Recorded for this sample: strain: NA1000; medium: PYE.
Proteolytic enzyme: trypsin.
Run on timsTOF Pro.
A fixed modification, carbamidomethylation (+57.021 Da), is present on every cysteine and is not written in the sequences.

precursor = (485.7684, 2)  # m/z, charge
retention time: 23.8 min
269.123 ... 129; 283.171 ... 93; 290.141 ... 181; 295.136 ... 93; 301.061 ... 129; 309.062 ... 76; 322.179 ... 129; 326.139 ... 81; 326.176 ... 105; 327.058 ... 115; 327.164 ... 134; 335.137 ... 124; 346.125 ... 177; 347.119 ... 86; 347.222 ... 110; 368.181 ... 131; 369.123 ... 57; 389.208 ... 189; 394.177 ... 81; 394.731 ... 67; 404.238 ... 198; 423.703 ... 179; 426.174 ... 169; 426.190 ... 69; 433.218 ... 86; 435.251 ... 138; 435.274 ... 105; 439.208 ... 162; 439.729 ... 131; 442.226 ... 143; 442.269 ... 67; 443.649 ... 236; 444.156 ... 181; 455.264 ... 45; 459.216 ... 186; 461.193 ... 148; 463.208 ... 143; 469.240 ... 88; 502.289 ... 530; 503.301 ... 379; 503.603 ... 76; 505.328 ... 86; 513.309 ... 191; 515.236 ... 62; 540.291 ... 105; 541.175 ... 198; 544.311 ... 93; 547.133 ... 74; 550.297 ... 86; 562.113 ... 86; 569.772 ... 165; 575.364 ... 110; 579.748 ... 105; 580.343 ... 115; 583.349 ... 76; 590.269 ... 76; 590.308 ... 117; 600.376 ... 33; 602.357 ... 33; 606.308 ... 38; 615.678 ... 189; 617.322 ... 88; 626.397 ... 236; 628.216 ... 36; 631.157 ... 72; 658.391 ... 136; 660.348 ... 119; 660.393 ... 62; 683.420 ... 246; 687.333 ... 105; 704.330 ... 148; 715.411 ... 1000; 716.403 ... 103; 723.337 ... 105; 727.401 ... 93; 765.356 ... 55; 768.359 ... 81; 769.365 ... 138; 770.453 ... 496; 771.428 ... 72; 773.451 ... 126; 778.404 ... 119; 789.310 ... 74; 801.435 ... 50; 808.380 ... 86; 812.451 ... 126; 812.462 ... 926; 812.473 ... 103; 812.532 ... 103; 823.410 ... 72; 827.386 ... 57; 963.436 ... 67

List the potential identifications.
TGPGGVLVDR (confidence 99%)

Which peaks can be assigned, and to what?
715.411 = y7; 812.462 = y8; 502.289 = y4; 389.208 = y3; 290.141 = y2; 435.251 = y9++; 658.391 = y6; 269.123 = internal GPGG; 778.404 = b9-H2O; 295.136 = b4-H2O; 469.240 = b6; 583.349 = y5-H2O